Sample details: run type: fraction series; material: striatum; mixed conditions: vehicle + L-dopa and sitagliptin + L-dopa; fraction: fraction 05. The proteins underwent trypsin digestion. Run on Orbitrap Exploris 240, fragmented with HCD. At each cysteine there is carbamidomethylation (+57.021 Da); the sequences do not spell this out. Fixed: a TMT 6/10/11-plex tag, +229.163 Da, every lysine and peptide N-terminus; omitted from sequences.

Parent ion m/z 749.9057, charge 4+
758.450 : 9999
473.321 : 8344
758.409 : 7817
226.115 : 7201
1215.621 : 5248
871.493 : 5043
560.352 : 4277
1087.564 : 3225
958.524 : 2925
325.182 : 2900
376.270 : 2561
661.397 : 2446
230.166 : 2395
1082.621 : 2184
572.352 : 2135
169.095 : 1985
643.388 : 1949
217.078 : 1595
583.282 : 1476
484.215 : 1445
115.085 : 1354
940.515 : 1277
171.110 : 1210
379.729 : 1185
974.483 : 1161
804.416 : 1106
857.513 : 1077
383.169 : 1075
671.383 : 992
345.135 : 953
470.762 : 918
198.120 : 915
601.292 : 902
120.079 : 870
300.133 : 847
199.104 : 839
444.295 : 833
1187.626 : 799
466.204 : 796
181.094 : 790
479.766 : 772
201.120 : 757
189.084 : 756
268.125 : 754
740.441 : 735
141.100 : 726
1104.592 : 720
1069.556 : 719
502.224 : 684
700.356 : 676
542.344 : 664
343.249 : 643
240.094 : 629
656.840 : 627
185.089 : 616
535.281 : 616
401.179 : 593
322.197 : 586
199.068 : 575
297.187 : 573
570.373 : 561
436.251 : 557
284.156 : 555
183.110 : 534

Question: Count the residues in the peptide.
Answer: 24 residues long.

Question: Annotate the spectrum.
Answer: internal PA-CO (141.100) | internal PA (169.095) | internal PT-CO (171.110) | internal PT-H2O (181.094) | internal IS-H2O (183.110) | internal SP (185.089) | internal TS (189.084) | internal QP-CO (198.120) | internal SE-H2O (199.068) | internal PT (199.104) | internal IS (201.120) | internal SE (217.078) | internal QP (226.115) | cleaved tag (230.166) | internal PAM (300.133) | y4-H2O^2 (322.197) | internal VPQ (325.182) | b1 (343.249) | internal SEQ (345.135) | y1 (376.270) | y5^2 (379.729) | internal PAMT (401.179) | b2 (444.295) | y2 (473.321) | internal PAMTT (502.224) | y3-H2O (542.344) | y3 (560.352) | b3 (572.352) | internal PAMTTV (601.292) | b4 (643.388) | y4 (661.397) | y5-H2O (740.441) | b5 (758.409) | y5 (758.450) | y6 (857.513) | b6 (871.493) | b7-H2O (940.515) | b7 (958.524) | b8-H2O (1069.556) | y8 (1082.621) | b8 (1087.564) | a9 (1187.626) | b9 (1215.621)

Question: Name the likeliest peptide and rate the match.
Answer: LTQADISEQPAMTTVVPQVPTSPK 0.99